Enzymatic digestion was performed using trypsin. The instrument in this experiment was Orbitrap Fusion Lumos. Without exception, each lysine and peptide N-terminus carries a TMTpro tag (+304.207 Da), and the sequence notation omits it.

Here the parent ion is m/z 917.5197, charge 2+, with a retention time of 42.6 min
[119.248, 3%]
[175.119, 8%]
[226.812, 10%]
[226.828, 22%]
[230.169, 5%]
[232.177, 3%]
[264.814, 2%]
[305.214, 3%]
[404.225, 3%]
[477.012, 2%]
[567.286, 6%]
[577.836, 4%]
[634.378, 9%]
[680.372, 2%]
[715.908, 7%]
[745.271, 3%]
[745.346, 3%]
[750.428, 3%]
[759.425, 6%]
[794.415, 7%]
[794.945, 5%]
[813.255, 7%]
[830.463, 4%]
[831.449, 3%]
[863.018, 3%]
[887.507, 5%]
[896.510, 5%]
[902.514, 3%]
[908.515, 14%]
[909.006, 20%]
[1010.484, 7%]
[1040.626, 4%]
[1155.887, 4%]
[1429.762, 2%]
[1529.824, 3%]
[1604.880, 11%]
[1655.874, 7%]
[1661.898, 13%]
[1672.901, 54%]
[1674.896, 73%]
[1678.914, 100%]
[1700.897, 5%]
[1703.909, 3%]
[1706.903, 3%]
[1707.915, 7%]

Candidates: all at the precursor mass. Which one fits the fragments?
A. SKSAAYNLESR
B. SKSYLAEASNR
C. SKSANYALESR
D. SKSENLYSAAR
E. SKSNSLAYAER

Selected: D, SKSENLYSAAR.

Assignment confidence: near certain
Fragment ions: 175.12 y1; 305.21 whole tag; 404.23 y4; 567.29 y5; 577.84 b5^2+; 634.38 b6^2+; 680.37 y6; 715.91 b7^2+; 750.43 b8-18^2+; 759.43 b8^2+; 794.42 y7; 794.95 b9^2+; 830.46 b10^2+; 908.52 prec-18^2+; 909.01 prec-17^2+; 1010.48 y9; 1040.63 b4